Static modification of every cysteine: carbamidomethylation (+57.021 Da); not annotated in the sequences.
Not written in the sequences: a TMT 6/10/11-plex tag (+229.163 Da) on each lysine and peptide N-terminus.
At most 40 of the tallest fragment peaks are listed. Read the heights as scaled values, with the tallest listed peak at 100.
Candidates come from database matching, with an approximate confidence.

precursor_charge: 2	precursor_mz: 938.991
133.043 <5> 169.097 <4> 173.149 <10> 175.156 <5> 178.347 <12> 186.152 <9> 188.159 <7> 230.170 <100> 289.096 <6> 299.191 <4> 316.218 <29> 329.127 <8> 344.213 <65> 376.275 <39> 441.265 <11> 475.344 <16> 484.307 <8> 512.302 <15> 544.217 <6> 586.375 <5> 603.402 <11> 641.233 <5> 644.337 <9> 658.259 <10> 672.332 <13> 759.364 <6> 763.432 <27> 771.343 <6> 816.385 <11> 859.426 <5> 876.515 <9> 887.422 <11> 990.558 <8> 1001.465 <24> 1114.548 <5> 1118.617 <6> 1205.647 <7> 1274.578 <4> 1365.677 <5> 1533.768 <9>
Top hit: NPACSGANICQVK
Reliability: very high
Not ruled out: nothing close
Modifications: only the fixed ones | Molecular formula: C72[13C]8H135N21[15N]2O24S2 | Measured neutral mass: 1875.967 Da | Order not shown by the fragments: none
Peaks accounted for:
133.043  C(cam) immonium
169.097  int. PA
230.170  tag ion
289.096  int. CQ
316.218  a1
329.127  int. PAC
344.213  b1
376.275  y1
441.265  b2
475.344  y2
484.307  a3
512.302  b3
544.217  int. PACSGA
586.375  y3-NH3
603.402  y3
644.337  a4
672.332  b4
759.364  b5
763.432  y4
816.385  b6
859.426  a7
876.515  y5
887.422  b7
990.558  y6
1001.465  b8
1114.548  b9
1118.617  y8
1205.647  y9
1274.578  b10
1365.677  y10
1533.768  y12

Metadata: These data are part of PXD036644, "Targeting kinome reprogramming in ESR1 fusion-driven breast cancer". The study covers Homo sapiens and Mus musculus. The protease here was trypsin. Instrument and fragmentation method: LTQ Orbitrap, HCD.